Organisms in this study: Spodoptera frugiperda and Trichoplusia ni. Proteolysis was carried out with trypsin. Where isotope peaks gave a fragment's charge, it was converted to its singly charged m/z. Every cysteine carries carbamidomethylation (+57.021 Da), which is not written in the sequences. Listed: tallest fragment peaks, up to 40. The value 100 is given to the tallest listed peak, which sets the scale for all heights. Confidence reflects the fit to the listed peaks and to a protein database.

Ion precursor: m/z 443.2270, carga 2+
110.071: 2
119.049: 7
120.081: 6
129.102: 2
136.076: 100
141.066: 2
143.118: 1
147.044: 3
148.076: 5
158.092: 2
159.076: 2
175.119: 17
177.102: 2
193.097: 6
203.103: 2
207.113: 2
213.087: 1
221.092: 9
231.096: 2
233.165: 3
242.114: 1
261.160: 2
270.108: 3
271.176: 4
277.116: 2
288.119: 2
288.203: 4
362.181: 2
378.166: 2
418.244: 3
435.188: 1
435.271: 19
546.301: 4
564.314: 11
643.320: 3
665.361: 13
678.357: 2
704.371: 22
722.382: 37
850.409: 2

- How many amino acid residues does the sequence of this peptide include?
  Length: 7 residues.

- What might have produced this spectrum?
  YGTEFIR (99%)

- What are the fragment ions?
  120.081 = imm F, 136.076 = imm Y, 141.066 = internal-GT-H2O, 158.092 = y_1-NH3, 159.076 = internal-GT, 175.119 = y_1, 193.097 = a_2, 203.103 = internal-TE-CO, 213.087 = internal-TE-H2O, 221.092 = b_2, 231.096 = internal-TE, 233.165 = internal-FI-CO, 261.160 = internal-FI, 270.108 = internal-GTE-H2O, 271.176 = y_2-NH3, 277.116 = internal-EF, 288.119 = internal-GTE, 288.203 = y_2, 378.166 = internal-TEF, 418.244 = y_3-NH3, 435.188 = internal-GTEF, 435.271 = y_3, 546.301 = y_4-H2O, 564.314 = y_4, 665.361 = y_5, 704.371 = y_6-H2O, 722.382 = y_6

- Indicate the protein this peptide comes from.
  SFRICE_007217 (SFRICE_007217, A0A2H1VM78, Spodoptera frugiperda), residues 234 to 240; it is shared, with other genes numbering 2.

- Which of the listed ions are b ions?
  b2.

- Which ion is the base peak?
  Peak at m/z 136.076, assigned imm Y: the immonium ion of tyrosine.